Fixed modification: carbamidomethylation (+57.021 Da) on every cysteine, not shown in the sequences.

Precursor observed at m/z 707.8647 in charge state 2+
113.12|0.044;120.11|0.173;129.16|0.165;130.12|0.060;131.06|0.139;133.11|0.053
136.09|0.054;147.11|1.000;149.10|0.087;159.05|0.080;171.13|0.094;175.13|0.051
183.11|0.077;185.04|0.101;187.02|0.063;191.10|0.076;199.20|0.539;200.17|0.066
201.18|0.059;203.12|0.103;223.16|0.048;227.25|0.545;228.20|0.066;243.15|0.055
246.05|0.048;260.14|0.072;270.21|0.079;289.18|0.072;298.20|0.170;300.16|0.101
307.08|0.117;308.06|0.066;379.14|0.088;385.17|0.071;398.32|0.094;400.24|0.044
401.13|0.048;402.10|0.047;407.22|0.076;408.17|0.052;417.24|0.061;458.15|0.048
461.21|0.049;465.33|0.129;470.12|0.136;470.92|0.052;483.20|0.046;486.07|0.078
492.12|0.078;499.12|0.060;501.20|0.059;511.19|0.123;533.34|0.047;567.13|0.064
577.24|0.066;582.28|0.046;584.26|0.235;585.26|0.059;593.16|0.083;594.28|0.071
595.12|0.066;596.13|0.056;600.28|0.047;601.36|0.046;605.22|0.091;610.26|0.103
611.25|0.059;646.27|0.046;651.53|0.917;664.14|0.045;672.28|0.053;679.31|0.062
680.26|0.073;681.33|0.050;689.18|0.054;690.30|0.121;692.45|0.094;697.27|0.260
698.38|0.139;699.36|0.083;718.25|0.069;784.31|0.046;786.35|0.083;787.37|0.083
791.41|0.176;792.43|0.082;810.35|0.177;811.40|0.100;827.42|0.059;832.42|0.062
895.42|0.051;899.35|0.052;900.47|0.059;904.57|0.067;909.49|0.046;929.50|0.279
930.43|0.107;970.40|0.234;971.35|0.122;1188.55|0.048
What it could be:
#1 LLAFCLLNYCK, 0.99
Modifications: only the fixed ones
Precursor mass error: -0.0 ppm
Intensity explained: 50%
Source protein: Transformation/transcription domain-associated protein (Trrap, Q80YV3)
Location: 395-405
Species: Mus musculus
Residues whose order the peaks leave open: none
Peaks accounted for: y1 147.11, y10 2+ 651.53, b2 227.25, a2 199.20, y5 697.27, y4 584.26, y7 970.40, y6 810.35, immonium F 120.11, b3 298.20, y5 iso1 698.38, y3 470.12, y7 iso1 971.35, y2 307.08, y6 iso1 811.40, b5 605.22, a3 270.21, y5-NH3 680.26, y2-H2O 289.18, a5 577.24, y5-H2O 679.31, a4 417.24, y4 iso1 585.26, immonium Y 136.09, y9 1188.55

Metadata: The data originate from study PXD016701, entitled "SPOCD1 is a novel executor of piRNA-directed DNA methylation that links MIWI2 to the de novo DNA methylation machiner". The sample originates from Mus musculus. enzyme=trypsin. Which instrument and fragmentation? Orbitrap Fusion Lumos and HCD. The fragment scans are low resolution (about ±0.5 m/z).